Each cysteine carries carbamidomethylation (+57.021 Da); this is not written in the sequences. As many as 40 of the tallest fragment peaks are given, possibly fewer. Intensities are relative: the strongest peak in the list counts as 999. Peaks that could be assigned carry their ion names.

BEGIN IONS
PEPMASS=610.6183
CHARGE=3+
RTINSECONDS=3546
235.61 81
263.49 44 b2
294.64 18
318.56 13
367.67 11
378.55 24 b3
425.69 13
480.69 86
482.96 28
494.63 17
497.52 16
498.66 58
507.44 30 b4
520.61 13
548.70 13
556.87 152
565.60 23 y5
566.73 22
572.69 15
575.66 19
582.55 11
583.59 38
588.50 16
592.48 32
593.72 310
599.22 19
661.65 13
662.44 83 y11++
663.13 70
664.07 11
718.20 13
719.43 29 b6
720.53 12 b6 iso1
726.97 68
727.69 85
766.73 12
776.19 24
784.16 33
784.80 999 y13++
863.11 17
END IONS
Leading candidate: DFDEVLFDHFAAEFK (fairly confident)
Mods: none | Molecular formula: C87H116N18O26 | Monoisotopic mass: 1828.8308 Da | Precursor error: +1.2 ppm | Intensity explained: 48% | From protein: Uncharacterized protein (CHLRE_16g677000v5, A0A2K3CVB0) | Protein's organism: Chlamydomonas reinhardtii | Neutral mass: 1828.833 Da

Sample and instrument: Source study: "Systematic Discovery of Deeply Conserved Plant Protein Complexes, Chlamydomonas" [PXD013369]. The analysed material came from Chlamydomonas reinhardtii. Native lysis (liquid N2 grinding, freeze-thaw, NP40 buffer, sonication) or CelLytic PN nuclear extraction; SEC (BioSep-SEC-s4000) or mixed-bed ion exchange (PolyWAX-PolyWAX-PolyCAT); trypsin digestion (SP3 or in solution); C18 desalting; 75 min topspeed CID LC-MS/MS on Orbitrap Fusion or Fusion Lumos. The sample: run type: fraction series; material: whole cells; fraction: 50. The peptides result from digestion with trypsin. Ion dissociation was performed by CID. MS2 resolution: low (0.5 m/z tolerance).